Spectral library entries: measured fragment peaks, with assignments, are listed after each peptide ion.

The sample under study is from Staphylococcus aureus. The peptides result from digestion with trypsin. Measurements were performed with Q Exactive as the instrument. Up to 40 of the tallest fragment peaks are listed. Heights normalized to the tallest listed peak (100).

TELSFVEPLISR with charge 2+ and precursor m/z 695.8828
120.081 ... 7 = imm(F), 140.070 ... 5, 168.065 ... 4
173.128 ... 3 = int. LS-CO, 175.119 ... 3 = y(1), 183.149 ... 4 = int. PL-CO
185.092 ... 6, 201.123 ... 7 = int. LS, 203.102 ... 37 = a(2)
207.113 ... 3 = int. SF-CO, 211.144 ... 3 = int. PL, 219.149 ... 4 = int. FV-CO
226.118 ... 5, 231.097 ... 79 = b(2), 235.108 ... 3 = int. SF
247.144 ... 3 = int. FV, 262.151 ... 8 = y(2), 318.144 ... 3
324.227 ... 2 = int. PLI, 326.170 ... 3 = b(3)-H2O, 330.181 ... 5 = int. LSF-H2O
344.181 ... 13 = b(3), 348.191 ... 3 = int. LSF, 413.202 ... 11 = b(4)-H2O
429.177 ... 4, 431.212 ... 6 = b(4), 447.187 ... 4
542.259 ... 3, 560.271 ... 5 = b(5)-H2O, 568.343 ... 4 = y(5)-NH3
585.371 ... 86 = y(5), 659.336 ... 2 = b(6)-H2O, 714.413 ... 61 = y(6)
736.384 ... 7, 813.482 ... 77 = y(7), 960.550 ... 59 = y(8)
1029.573 ... 4 = y(9)-H2O, 1047.583 ... 100 = y(9), 1160.667 ... 46 = y(10)
1251.657 ... 3
Match probability: 0.99